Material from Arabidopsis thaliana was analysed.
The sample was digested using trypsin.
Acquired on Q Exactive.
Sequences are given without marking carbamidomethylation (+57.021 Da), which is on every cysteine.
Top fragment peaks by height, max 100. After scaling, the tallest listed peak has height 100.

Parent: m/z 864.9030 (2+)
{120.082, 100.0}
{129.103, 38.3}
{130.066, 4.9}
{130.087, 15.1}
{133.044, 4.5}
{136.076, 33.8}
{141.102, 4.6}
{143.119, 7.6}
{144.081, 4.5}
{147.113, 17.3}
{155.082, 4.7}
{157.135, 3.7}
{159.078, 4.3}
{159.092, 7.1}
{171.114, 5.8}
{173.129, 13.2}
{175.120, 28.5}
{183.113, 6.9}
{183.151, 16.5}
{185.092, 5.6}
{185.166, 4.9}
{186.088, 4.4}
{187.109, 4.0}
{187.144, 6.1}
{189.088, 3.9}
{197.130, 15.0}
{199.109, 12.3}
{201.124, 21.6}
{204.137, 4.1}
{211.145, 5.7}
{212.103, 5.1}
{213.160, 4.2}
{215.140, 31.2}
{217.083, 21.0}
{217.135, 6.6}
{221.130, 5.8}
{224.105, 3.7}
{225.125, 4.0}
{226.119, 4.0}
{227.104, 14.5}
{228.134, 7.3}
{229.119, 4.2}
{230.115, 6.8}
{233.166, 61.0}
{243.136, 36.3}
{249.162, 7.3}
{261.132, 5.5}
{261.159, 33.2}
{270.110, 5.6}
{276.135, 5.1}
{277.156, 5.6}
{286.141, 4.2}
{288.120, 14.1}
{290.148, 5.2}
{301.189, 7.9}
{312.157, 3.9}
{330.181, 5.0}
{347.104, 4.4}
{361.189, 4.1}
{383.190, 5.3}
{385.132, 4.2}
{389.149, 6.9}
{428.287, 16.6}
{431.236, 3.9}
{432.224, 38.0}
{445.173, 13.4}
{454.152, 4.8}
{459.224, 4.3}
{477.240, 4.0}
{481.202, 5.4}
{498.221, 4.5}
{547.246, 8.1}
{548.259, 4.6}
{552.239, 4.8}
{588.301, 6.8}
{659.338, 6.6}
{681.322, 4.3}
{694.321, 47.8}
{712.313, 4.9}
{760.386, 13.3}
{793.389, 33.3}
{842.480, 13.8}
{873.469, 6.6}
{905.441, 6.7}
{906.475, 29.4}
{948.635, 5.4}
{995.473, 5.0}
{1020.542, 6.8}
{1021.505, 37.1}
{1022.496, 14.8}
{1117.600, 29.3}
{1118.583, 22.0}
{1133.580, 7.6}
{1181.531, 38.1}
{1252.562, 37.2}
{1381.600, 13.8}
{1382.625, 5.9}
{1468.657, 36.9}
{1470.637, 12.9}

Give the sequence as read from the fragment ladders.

Taking the precursor at m/z 864.9030 with its charge of 2+, we get a neutral mass of 1727.791 Da.

y series, read from the C-terminus, beginning at water plus a proton (19.018):
y1 175.120: +156.102 = R
y2 290.148: +115.028 = possibly D
y3 361.189: +71.041 = A
y4 432.224: +71.035 = A
y5 547.246: +115.022 = D
y6 694.321: +147.075 = F
y7 793.389: +99.068 = V
y8 906.475: +113.086 = L/I
y9 1021.505: +115.030 = D
y10 1181.531: +160.026 = C(+57.02)
y11 1252.562: +71.031 = A
y12 1381.600: +129.038 = E
Last y ion to whole peptide (MH+): 347.20 = a gap that this step does not resolve

b series | from N-terminus | start H+ (1.007):
b2 261.159: +260.152 = possibly F + L/I
b4 477.240: +216.081 = possibly D + T, or E + S

Across the two ladders, b 261.159 to the complement of y 1381.600: 87.05 = S

Result: [gap 260.152]SEACDLVFDAA[gap 115.028]R, incomplete where a mass is shown. L = Leu or Ile.

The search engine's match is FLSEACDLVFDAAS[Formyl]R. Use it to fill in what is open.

FL weighs 260.152, for the gap of 260.152.
S[Formyl] weighs 115.027, for the gap of 115.028.
Calculated mass 1727.782 Da; observed 1727.791 Da.

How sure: fairly confident
Peak labels: imm(F) 120.08 | a2 233.17 | y6 694.32 | y10 1181.53 | y4 432.22 | y11 1252.56 | y9 1021.51 | y13 1468.66 | y7 793.39 | b2 261.16 | y8 906.48 | y1 175.12 | internal LS 201.12 | internal SE 217.08 | internal SEA 288.12 | y12 1381.60 | internal LS-28 173.13 | y5 547.25 | internal CDL 389.15 | internal LS-18 183.11 | internal SEA-18 270.11 | y2 290.15 | b3-18 330.18 | internal LV-28 185.17 | imm(C(cam)) 133.04 | internal ACD 347.10 | b4-18 459.22 | internal DL 229.12 | internal LV 213.16 | y3 361.19 | b4 477.24 | internal SE-28 189.09